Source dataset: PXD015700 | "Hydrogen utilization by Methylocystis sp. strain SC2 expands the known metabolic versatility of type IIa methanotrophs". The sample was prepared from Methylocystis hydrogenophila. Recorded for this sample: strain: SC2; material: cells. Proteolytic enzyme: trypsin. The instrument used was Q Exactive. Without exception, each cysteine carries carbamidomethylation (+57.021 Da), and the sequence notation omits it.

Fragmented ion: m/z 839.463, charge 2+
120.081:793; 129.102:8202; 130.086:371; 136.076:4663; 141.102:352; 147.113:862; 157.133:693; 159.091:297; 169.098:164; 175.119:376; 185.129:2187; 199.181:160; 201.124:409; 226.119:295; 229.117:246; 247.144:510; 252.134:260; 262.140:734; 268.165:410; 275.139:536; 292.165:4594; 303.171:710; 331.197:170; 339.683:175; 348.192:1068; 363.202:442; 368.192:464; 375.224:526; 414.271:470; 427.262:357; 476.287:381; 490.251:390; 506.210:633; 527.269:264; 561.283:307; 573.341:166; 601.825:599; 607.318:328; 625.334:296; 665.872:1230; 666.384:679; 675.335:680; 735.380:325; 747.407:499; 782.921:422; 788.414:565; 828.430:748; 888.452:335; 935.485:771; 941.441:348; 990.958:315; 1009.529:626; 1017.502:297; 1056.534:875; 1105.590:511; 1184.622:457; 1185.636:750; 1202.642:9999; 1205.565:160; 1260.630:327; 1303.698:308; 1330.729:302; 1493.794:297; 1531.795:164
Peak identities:
- y1+ +K, 147.11
- y2+ +D, 262.14
- y3+ +L, 375.22
- y4+ +D, 490.25
- y5+ +A, 561.28
- y6+ +N, 675.34
- y7+ +L, 788.41
- y8+ +F, 935.49
- y10+ +GL, 1105.59
- y11+ +P, 1202.64
- y11++, 601.83
- y12+ +K, 1330.73
- y12++, 665.87
- y13+ +Y, 1493.79
- y13++, 747.41
- y14++ +A, 782.92
- b2+ +IA, 185.13
- b3+ +Y, 348.19
- b4+ +K, 476.29
- b5+ +P, 573.34
- b12+, 1303.70
- y1-H2O+, 129.10
- y1-NH3+, 130.09
- y11-H2O+, 1184.62
- a2+, 157.13
- internal DL-CO, 201.12
- internal DL, 229.12
- internal PGL, 268.17
- internal YK, 292.17
- internal AYK, 363.20
- F immonium, 120.08
- Y immonium, 136.08
Leading candidate: IAYKPGLFLNADLDK
Posterior probability: 99%
Next best: none found
Calculated monoisotopic mass: 1676.9138 Da
Explained intensity: 78%
Cleavages seen: 13 of 14